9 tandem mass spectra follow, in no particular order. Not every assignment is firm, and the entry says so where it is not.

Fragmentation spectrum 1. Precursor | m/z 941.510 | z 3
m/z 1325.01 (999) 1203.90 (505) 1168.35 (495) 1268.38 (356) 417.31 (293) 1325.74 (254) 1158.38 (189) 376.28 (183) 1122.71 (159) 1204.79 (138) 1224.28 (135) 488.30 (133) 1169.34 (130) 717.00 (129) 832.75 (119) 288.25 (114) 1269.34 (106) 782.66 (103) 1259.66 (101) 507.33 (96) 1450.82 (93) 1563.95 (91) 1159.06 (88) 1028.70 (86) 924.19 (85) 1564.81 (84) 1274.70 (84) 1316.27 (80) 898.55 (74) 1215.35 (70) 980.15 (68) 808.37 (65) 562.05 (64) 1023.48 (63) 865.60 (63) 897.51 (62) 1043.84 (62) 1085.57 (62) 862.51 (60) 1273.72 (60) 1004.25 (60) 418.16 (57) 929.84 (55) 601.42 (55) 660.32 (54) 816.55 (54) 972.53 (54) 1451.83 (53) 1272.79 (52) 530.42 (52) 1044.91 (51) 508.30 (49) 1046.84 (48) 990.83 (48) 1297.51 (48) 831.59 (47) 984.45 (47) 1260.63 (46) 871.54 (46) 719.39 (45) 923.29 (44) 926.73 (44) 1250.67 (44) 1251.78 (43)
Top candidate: (+229.16)-YSSQLSQVQSLITNVESQLAEIR, 99%
PTMs: a TMT 6/10/11-plex tag on the N-terminus
Cleavages seen: 13 of 22
Marked peaks: 288.25: y2, 417.31: y3, 418.16: y3 isotope, 488.30: y4, 601.42: y5, 717.00: b11-H2O²⁺, 782.66: b12²⁺, 808.37: b5, 816.55: y7, 832.75: b13²⁺, 1004.25: b16²⁺, 1023.48: b7, 1122.71: b8, 1159.06: b19-H2O²⁺, 1168.35: b19²⁺, 1203.90: b20²⁺, 1250.67: b9, 1259.66: y11, 1260.63: y11 isotope, 1268.38: b21²⁺, 1325.01: b22²⁺, 1450.82: b11, 1451.83: b11 isotope, 1563.95: b12, 1564.81: b12 isotope

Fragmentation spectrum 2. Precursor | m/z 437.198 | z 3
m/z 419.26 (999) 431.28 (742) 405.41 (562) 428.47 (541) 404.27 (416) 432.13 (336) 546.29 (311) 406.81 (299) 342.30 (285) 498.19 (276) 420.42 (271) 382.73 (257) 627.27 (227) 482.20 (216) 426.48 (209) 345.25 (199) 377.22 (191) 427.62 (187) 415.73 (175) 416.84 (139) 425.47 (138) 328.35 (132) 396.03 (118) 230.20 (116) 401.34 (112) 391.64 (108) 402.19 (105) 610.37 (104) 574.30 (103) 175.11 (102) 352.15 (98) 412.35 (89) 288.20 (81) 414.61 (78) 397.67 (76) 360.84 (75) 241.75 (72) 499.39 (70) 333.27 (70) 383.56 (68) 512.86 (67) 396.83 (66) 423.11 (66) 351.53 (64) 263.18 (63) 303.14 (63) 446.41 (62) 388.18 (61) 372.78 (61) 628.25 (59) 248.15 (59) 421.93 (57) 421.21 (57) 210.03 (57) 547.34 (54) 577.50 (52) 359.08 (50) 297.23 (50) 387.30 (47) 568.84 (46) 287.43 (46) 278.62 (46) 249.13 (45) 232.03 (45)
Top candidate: (+229.16)-NSDHEYC(+57.02)R, 90%
PTMs: a TMT 6/10/11-plex tag on the N-terminus and carbamidomethylation on C7
Cleavages seen: 4 of 7
Marked peaks: 175.11: y1, 342.30: b4²⁺, 382.73: y5²⁺, 406.81: b5²⁺, 498.19: y3, 499.39: y3 isotope, 546.29: b3, 547.34: b3 isotope, 627.27: y4, 628.25: y4 isotope

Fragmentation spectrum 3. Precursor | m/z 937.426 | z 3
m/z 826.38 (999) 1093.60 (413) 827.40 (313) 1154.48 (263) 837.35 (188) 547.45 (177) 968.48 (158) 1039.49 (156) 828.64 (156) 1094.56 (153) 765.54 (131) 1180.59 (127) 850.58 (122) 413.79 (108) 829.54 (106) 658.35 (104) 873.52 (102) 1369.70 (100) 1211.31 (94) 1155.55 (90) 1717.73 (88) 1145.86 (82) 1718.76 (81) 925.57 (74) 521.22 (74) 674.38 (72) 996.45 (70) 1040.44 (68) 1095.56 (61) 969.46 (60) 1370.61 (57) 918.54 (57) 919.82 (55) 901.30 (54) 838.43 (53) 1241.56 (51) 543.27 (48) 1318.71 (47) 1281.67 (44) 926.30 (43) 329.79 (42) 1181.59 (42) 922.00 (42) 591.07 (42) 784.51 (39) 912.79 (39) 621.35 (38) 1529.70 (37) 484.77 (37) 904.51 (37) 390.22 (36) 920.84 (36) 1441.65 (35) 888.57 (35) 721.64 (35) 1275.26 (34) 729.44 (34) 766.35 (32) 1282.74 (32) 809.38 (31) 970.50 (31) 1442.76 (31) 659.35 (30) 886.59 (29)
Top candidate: (+229.16)-QGQMYMADSQC(+57.02)TSPGIPAHMQSR, 99%
PTMs: a TMT 6/10/11-plex tag on the N-terminus and carbamidomethylation on C11
Cleavages seen: 19 of 22
Marked peaks: 329.79: y5²⁺, 390.22: y3, 413.79: y7²⁺, 521.22: y4, 543.27: b3, 547.45: y10²⁺, 658.35: y5, 659.35: y5 isotope, 674.38: b4, 721.64: y13²⁺, 729.44: y6, 765.54: b11²⁺, 826.38: y7, 827.40: y7 isotope, 837.35: b5, 838.43: b5 isotope, 850.58: b13-H2O²⁺, 886.59: y16²⁺, 922.00: y17²⁺, 968.48: b6, 969.46: b6 isotope, 996.45: y9, 1039.49: b7, 1040.44: b7 isotope, 1093.60: y10, 1094.56: y10 isotope, 1145.86: b19²⁺, 1154.48: b8, 1155.55: b8 isotope, 1180.59: y11, 1181.59: y11 isotope, 1211.31: b20²⁺, 1241.56: b9, 1275.26: b21²⁺, 1281.67: y12, 1282.74: y12 isotope, 1318.71: b22²⁺, 1369.70: b10, 1370.61: b10 isotope, 1441.65: y13, 1442.76: y13 isotope, 1529.70: b11, 1717.73: b13, 1718.76: b13 isotope

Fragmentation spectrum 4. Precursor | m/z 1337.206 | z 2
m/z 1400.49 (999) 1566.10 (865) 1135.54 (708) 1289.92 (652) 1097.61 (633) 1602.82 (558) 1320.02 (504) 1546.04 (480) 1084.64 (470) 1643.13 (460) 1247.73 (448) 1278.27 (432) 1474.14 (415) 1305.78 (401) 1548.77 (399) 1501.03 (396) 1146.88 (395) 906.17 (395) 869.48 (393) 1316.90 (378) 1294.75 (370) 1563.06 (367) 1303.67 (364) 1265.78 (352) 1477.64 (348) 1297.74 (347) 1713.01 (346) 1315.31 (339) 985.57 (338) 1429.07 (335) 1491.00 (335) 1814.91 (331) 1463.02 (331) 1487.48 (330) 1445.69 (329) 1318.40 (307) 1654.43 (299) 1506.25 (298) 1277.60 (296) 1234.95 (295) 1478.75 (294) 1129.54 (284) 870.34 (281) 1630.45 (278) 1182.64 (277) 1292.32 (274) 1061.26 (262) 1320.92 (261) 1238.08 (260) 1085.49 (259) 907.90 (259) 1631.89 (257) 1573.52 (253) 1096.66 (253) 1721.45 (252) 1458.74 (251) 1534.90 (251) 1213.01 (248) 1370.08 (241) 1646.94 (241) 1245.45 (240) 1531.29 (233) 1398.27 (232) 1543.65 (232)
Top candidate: (+229.16)-IIEYIGEEEATLVDFVC(+57.02)SK(+229.16), 60%
Marked peaks: 869.48: y5, 870.34: y5 isotope, 1297.74: y9, 1305.78: b9, 1477.64: b11, 1478.75: b11 isotope

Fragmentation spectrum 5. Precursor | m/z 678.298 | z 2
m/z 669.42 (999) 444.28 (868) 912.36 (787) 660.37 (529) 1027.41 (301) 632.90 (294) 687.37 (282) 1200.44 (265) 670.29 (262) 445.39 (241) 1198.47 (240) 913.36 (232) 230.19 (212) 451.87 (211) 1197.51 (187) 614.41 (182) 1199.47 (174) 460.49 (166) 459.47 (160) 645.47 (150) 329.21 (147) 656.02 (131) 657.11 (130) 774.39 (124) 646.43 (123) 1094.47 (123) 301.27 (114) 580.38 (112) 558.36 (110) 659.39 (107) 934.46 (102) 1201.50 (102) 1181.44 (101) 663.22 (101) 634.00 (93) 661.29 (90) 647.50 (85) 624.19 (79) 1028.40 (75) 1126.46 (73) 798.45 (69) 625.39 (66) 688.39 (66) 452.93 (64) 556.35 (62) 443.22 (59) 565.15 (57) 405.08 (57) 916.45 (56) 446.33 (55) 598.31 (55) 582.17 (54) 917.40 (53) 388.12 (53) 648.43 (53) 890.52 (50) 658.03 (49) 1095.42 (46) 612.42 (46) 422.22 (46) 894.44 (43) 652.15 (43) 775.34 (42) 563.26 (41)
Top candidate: (+229.16)-VDNESC(+57.02)C(+57.02)SR, 99%
PTMs: a TMT 6/10/11-plex tag on the N-terminus, carbamidomethylation on C6 and carbamidomethylation on C7
Cleavages seen: 8 of 8
Marked peaks: 301.27: a1, 329.21: b1, 405.08: y3-NH3, 422.22: y3, 444.28: b2, 445.39: b2 isotope, 558.36: b3, 565.15: y4-NH3, 582.17: y4, 652.15: y5-NH3, 659.39: a4, 669.42: p-H2O²⁺, 687.37: b4, 688.39: b4 isotope, 774.39: b5, 775.34: b5 isotope, 798.45: y6, 894.44: y7-H2O, 912.36: y7, 913.36: y7 isotope, 916.45: b6-H2O, 934.46: b6, 1027.41: y8, 1028.40: y8 isotope, 1094.47: b7, 1095.42: b7 isotope, 1181.44: b8

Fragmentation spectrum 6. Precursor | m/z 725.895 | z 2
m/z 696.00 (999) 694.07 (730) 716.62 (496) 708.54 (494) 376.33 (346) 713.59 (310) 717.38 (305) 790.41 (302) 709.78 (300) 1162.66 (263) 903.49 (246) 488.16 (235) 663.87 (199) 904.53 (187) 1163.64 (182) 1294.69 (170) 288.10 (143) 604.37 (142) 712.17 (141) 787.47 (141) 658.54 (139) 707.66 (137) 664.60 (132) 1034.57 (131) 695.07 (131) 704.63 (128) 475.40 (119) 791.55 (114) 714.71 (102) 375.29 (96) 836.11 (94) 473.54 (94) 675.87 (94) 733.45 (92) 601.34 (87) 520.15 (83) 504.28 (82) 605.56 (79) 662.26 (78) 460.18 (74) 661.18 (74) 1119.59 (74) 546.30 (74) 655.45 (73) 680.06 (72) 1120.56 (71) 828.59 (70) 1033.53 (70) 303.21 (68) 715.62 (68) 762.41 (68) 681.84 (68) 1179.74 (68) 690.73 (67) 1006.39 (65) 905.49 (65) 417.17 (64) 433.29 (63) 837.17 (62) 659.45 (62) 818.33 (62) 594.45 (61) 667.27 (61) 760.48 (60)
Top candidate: (+229.16)-TLSMIEEEIR with an M+1 precursor, 80%
Marked peaks: 288.10: y2, 303.21: a1, 417.17: y3, 460.18: y7²⁺, 546.30: y4, 662.26: b4, 716.62: p-H2O²⁺, 1006.39: y8, 1033.53: b7, 1119.59: y9, 1162.66: b8, 1163.64: b8 isotope

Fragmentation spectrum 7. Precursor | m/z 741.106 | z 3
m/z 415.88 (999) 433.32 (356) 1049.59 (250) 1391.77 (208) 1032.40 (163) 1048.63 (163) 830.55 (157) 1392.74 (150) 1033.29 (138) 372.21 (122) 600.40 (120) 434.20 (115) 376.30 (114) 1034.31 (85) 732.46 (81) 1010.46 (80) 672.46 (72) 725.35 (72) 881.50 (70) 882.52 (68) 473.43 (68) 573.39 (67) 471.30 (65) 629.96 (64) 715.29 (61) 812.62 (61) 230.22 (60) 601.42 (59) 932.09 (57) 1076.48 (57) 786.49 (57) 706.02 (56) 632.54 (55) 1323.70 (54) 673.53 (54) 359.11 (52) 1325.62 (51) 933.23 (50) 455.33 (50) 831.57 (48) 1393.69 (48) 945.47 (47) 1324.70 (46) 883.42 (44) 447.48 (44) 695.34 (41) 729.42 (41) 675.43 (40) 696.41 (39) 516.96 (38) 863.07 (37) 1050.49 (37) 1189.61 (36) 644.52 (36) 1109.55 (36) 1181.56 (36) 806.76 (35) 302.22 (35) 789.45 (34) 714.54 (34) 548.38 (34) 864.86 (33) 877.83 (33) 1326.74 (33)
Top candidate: (+229.16)-EVGEAFTILSDPK(+229.16)K(+229.16), 99%
PTMs: a TMT 6/10/11-plex tag on the N-terminus, a TMT 6/10/11-plex tag on K13 and a TMT 6/10/11-plex tag on K14
Cleavages seen: 7 of 13
Marked peaks: 359.11: b1, 376.30: y1, 415.88: y3²⁺, 516.96: y5²⁺, 573.39: y6²⁺, 715.29: b5, 789.45: y10²⁺, 812.62: y3-H2O, 830.55: y3, 831.57: y3 isotope, 932.09: y13²⁺, 1032.40: y5, 1076.48: b8, 1189.61: b9, 1391.77: b11, 1392.74: b11 isotope

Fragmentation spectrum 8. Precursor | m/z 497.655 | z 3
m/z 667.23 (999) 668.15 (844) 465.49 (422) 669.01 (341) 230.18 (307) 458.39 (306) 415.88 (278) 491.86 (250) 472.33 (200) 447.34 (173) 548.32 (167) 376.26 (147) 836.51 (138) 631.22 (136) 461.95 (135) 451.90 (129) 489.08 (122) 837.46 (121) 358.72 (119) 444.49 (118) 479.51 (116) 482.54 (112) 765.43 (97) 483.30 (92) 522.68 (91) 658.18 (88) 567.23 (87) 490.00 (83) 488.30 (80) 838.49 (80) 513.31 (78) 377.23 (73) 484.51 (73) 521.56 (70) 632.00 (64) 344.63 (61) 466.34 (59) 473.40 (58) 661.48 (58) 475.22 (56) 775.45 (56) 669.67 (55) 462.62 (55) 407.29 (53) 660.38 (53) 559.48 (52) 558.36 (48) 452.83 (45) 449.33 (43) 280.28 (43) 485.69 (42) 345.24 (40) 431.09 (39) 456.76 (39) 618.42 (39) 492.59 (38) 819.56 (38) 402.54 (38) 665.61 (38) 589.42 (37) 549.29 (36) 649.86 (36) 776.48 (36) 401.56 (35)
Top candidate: (+229.16)-K(+229.16)ENITAK(+229.16), 99%
PTMs: a TMT 6/10/11-plex tag on the N-terminus, a TMT 6/10/11-plex tag on K1 and a TMT 6/10/11-plex tag on K7
Cleavages seen: 5 of 6
Marked peaks: 358.72: b2²⁺, 376.26: y1, 415.88: b3²⁺, 447.34: y2, 472.33: b4²⁺, 491.86: p-H2O³⁺, 522.68: b5²⁺, 548.32: y3, 549.29: y3 isotope, 558.36: b6²⁺, 559.48: a1, 661.48: y4, 775.45: y5, 776.48: y5 isotope

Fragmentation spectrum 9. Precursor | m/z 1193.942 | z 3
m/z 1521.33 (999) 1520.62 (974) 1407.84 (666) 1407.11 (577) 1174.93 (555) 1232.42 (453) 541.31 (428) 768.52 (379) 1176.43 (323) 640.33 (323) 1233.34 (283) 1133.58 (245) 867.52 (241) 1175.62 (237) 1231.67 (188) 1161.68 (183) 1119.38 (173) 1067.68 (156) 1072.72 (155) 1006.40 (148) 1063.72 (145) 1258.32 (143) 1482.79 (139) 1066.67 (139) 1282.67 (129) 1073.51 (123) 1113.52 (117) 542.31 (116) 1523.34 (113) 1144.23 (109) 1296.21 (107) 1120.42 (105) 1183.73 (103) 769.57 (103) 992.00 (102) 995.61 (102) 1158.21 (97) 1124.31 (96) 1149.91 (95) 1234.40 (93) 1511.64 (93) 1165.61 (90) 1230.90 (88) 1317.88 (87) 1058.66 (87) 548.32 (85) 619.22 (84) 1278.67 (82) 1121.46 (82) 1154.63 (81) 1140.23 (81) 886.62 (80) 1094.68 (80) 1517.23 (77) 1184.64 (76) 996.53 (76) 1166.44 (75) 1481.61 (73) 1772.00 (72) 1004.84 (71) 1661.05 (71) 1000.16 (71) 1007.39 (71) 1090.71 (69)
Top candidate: (+42.01)-MENMAEEELLPLEK(+229.16)EEVEVAQVQVPTPAR, 90%
PTMs: acetylation on the N-terminus and a TMT 6/10/11-plex tag on K14
Cleavages seen: 13 of 28
Marked peaks: 541.31: y5, 542.31: y5 isotope, 548.32: b4, 619.22: b5, 640.33: y6, 768.52: y7, 769.57: y7 isotope, 867.52: y8, 995.61: y9, 996.53: y9 isotope, 1004.84: y16²⁺, 1006.40: b8, 1007.39: b8 isotope, 1066.67: y10, 1119.38: b9, 1120.42: b9 isotope, 1165.61: y11, 1166.44: y11 isotope, 1174.93: y19²⁺, 1231.67: y20²⁺, 1232.42: b10, 1233.34: b10 isotope, 1407.11: b22²⁺, 1407.84: y23-H2O²⁺, 1481.61: y24²⁺, 1517.23: y25²⁺, 1520.62: b24²⁺

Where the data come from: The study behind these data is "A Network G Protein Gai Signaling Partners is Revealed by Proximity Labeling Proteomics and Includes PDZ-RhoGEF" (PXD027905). Material from Homo sapiens was analysed. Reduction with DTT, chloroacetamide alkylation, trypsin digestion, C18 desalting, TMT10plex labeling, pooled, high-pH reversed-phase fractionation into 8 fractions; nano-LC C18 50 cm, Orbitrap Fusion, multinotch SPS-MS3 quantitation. Protease used: trypsin. The peptide ions were fragmented by CID; the mass spectrometer was Orbitrap Fusion. The fragment scans are low resolution (about ±0.5 m/z).